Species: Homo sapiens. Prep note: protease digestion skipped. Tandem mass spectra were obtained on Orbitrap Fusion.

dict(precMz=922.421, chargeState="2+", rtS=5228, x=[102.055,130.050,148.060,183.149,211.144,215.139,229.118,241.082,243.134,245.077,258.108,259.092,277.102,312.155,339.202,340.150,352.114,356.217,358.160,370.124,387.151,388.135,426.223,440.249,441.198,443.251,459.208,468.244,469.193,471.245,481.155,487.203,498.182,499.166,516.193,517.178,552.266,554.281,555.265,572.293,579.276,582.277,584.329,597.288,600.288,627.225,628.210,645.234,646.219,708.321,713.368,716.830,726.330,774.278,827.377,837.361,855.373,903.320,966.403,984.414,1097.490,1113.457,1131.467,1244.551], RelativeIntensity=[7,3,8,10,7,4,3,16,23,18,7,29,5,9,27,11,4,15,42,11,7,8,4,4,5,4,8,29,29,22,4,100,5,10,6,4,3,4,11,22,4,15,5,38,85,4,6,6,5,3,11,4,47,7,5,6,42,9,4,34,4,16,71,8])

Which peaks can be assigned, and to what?
* 102.055 = a1
* 130.050 = y1-H2O
* 148.060 = y1
* 183.149 = int(IP-CO)
* 211.144 = int(IP)
* 215.139 = int(IE-CO)
* 229.118 = int(DI)
* 243.134 = int(IE)
* 245.077 = b2
* 258.108 = int(QE)
* 259.092 = y2-H2O
* 277.102 = y2
* 339.202 = int(PIQ)
* 340.150 = b3-H2O
* 356.217 = int(IEI)
* 358.160 = b3
* 387.151 = int(QEE)
* 388.135 = y3-H2O
* 459.208 = a4
* 468.244 = int(PIQE)
* 469.193 = b4-H2O
* 471.245 = int(DIEI)
* 487.203 = b4
* 516.193 = int(QEEE)
* 517.178 = y4-H2O
* 572.293 = a5
* 582.277 = b5-H2O
* 597.288 = int(PIQEE)
* 600.288 = b5
* 646.219 = y5-H2O
* 713.368 = b6
* 726.330 = int(PIQEEE)
* 903.320 = y7-H2O
* 1113.457 = y9-H2O
* 1131.467 = y9
* 1244.551 = y10

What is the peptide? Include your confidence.
EDIEIIPIQEEEEEE
Match confidence: very strong

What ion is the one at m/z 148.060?
The identity of the m/z 148.060 peak is y1: the last residue (E), charge 1+.

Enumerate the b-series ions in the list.
b2, b3, b4, b5 and b6.

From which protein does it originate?
B-lymphocyte antigen CD20 (MS4A1, P11836), residues 260 to 274.

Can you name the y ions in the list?
y1, y2, y9 and y10.